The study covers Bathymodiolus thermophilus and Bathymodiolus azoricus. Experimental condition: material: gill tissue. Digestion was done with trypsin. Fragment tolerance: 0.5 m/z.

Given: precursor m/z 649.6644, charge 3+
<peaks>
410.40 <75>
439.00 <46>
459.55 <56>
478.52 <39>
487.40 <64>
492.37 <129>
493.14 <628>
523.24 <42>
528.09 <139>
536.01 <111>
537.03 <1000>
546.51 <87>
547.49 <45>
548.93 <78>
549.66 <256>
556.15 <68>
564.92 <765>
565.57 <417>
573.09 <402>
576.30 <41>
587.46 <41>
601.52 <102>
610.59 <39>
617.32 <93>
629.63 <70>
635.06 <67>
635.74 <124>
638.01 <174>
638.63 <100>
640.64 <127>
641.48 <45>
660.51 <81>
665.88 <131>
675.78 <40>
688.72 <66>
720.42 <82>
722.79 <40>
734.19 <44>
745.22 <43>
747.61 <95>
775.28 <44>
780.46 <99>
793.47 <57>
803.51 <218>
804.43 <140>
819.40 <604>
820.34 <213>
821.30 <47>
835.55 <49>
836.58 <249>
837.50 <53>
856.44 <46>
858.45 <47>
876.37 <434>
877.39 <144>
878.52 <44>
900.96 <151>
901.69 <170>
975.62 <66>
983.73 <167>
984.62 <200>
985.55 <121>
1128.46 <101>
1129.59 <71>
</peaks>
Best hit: KM(+15.99)VESEVPEVWDILEK
Confidence in the match: near certain, 99%
Runners-up: none close
PTMs: oxidation on M2 | Chemical formula: C87H139N19O29S | Calculated monoisotopic mass: 1945.9707 Da | Error: +0.4 ppm | Intensity explained: 35% | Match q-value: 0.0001
Fragment assignments: b7++ 410.40; b9++ 523.24; y9++ 564.92; b10++ 573.09; y5+ 617.32; b11++ 665.88; b6+ 720.42; y6+ 803.51; y6+ isotope 804.43; b7+ 819.40; b7+ isotope 820.34; y14++ or b14++ 836.58; b15++ or y15-H2O++ 900.96; y9+ 1128.46; y9+ isotope 1129.59